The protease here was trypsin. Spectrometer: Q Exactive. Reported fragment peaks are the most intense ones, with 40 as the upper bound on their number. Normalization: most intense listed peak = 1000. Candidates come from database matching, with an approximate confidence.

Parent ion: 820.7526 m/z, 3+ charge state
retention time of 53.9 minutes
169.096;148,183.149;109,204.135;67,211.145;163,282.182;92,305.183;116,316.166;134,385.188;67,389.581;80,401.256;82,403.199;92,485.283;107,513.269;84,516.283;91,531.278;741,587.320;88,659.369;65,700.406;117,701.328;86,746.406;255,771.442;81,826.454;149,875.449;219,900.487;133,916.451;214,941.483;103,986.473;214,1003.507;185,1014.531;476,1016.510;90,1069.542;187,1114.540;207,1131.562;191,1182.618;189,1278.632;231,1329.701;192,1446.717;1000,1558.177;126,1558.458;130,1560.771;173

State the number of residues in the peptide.
The peptide has 23 residues.

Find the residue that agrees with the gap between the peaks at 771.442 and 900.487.
The distance between the peaks is 129.045, which fits the residue mass of glutamate (E), 129.043.

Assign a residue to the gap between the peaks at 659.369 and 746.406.
For a gap of 87.037, the match is serine (S), with residue mass 87.032.

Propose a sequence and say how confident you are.
LPAFSLAAENPAFQQESKPETGK
ID confidence: 0.99

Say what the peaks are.
169.096 int. PA, 183.149 a2, 204.135 y2, 211.145 b2, 282.182 b3, 305.183 y3, 316.166 int. PAF, 403.199 int. PAFS, 513.269 y5-H2O, 516.283 b5, 531.278 y5, 587.320 int. PAFSLA, 659.369 y6, 700.406 b7, 701.328 int. PAFQQE, 746.406 y7, 771.442 b8, 875.449 y8, 900.487 b9, 916.451 y17^2, 986.473 y9-NH3, 1003.507 y9, 1014.531 b10, 1016.510 y19^2, 1069.542 b20-H2O^2, 1114.540 y10-NH3, 1131.562 y10, 1182.618 b12, 1278.632 y11, 1446.717 y13, 1560.771 y14

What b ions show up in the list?
b2, b3, b5, b7, b8, b9, b10 and b12.

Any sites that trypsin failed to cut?
Zero.